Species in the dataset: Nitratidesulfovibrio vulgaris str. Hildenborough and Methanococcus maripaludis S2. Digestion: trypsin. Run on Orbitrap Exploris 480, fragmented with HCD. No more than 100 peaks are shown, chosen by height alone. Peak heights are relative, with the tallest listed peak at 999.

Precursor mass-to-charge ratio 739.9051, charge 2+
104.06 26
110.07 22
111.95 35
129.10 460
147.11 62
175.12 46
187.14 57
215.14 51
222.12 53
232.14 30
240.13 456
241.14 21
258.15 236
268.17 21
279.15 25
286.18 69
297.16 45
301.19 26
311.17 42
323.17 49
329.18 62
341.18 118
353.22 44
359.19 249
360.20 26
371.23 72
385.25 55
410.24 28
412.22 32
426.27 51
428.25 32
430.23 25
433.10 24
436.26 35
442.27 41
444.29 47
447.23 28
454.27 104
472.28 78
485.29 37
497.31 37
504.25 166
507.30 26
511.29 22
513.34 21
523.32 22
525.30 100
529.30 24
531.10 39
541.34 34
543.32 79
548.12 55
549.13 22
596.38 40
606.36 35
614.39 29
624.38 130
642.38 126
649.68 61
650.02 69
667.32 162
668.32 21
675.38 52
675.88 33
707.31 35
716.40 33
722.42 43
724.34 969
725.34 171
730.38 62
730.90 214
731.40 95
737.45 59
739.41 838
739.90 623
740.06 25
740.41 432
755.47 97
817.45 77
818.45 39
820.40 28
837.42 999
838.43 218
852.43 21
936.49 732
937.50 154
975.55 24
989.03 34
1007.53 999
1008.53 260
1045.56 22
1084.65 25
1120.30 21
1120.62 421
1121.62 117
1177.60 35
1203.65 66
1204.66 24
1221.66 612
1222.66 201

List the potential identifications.
EKTIAVIGYGSQGR 99%

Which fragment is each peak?
175.12 y1; 187.14 int(TI-CO); 215.14 int(TI); 232.14 y2; 240.13 b2-H2O; 258.15 b2; 268.17 int(TIA-H2O); 286.18 int(TIA); 341.18 b3-H2O; 359.19 b3; 360.20 b3 isotope; 385.25 int(TIAV); 444.29 a4; 447.23 y4; 454.27 b4-H2O; 472.28 b4; 504.25 y5; 525.30 b5-H2O; 543.32 b5; 614.39 a6; 624.38 b6-H2O; 642.38 b6; 667.32 y6; 668.32 y6 isotope; 675.38 y13++; 675.88 y13++ isotope; 707.31 y7-NH3; 724.34 y7; 725.34 y7 isotope; 730.90 prec-H2O++; 731.40 prec-H2O++ isotope; 737.45 b7-H2O; 739.90 prec++; 755.47 b7; 820.40 y8-NH3; 837.42 y8; 838.43 y8 isotope; 936.49 y9; 937.50 y9 isotope; 975.55 b9; 1007.53 y10; 1008.53 y10 isotope; 1120.62 y11; 1121.62 y11 isotope; 1203.65 y12-H2O; 1204.66 y12-H2O isotope; 1221.66 y12; 1222.66 y12 isotope

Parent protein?
Ketol-acid reductoisomerase (NADP(+)) (ilvC, Q6LZH4, Methanococcus maripaludis), residues 16 to 29.

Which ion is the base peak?
The ion at m/z 837.42 is y8, corresponding to the last 8 residues (IGYGSQGR), charge 1+.